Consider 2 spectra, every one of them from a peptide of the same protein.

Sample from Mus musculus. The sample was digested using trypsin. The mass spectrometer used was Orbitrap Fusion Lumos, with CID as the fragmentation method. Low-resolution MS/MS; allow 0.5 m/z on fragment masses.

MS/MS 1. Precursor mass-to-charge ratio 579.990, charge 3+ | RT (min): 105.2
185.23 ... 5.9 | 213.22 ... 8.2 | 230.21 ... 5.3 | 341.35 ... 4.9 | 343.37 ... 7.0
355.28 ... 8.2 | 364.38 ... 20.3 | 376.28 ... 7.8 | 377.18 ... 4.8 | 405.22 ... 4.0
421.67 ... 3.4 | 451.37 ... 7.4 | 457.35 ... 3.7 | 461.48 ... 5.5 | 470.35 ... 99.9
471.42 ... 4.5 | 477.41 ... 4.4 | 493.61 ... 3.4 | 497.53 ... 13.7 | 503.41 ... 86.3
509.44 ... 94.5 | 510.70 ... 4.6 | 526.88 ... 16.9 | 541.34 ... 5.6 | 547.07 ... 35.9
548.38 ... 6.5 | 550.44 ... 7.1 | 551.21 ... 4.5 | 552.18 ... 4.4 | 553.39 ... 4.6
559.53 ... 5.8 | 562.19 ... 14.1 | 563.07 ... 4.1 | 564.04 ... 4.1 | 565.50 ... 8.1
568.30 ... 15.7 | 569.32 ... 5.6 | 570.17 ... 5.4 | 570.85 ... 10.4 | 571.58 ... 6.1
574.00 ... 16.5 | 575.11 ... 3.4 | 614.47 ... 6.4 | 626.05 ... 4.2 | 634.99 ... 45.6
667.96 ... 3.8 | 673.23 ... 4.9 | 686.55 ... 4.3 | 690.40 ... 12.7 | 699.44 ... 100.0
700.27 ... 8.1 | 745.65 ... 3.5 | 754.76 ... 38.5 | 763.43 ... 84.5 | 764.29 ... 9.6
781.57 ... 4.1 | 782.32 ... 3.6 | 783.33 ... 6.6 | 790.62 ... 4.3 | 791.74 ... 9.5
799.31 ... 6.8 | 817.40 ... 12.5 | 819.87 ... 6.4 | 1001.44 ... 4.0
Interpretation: VLQEDTLPDLHTK[+229.1629]
Match confidence: 99%
Peak assignments: a2 185.23 | b2 213.22 | b3 341.35 | y4++ 364.38 | y1 376.28 | b4 or y6++ 470.35 | y2 477.41 | b9-H2O++ 497.53 | y11+++ 509.44 | y7++ 526.88 | y12+++ 547.07 | b5-NH3 or y8-H2O++ 568.30 | parent-H2O+++ 574.00 | y3 614.47 | y9++ 634.99 | b6 686.55 | y10-H2O++ 690.40 | y10++ 699.44 | y11++ 763.43

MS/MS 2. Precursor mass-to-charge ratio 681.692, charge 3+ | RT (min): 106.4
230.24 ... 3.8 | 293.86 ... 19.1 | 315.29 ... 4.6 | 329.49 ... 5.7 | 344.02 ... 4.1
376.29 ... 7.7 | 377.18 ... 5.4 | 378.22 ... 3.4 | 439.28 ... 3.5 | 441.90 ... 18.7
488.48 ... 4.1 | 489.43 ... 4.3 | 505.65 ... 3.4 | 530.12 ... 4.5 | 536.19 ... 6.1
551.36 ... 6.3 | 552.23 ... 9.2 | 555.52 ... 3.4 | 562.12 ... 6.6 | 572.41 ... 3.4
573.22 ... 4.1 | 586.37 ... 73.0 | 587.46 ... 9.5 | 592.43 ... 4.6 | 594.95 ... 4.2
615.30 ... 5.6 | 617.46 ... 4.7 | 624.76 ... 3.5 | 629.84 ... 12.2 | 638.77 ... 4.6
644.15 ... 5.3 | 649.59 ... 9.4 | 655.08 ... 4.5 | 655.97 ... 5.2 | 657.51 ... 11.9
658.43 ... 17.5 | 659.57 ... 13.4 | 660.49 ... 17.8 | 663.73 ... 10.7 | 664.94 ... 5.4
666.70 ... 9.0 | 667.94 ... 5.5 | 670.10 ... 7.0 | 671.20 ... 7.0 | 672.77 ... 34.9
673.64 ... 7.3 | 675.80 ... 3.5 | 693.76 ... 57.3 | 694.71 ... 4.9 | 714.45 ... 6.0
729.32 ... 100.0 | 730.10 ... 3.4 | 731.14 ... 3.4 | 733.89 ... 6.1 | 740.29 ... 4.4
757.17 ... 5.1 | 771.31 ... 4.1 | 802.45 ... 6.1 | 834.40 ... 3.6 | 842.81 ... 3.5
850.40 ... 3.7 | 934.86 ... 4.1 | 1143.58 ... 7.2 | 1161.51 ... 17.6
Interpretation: [+229.1629]-DQTLDEDDPGAAPLK[+229.1629]
Match confidence: 99%
Peak assignments: y3++ 293.86 | y1 376.29 | y7++ 441.90 | y2 489.43 | y3 586.37 | y3 iso1 587.46 | b9++ 629.84 | b10-H2O++ 649.59 | y4 657.51 | b10++ 658.43 | b11++ 693.76 | b12++ 729.32 | b5 802.45 | b14++ 834.40 | b8 1161.51

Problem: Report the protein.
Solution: Basigin (Bsg, P18572).

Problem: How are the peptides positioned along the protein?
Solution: VLQEDTLPDLHTK (177-189), DQTLDEDDPGAAPLK (356-370).

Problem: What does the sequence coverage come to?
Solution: A total of 28 of 389 residues (7%).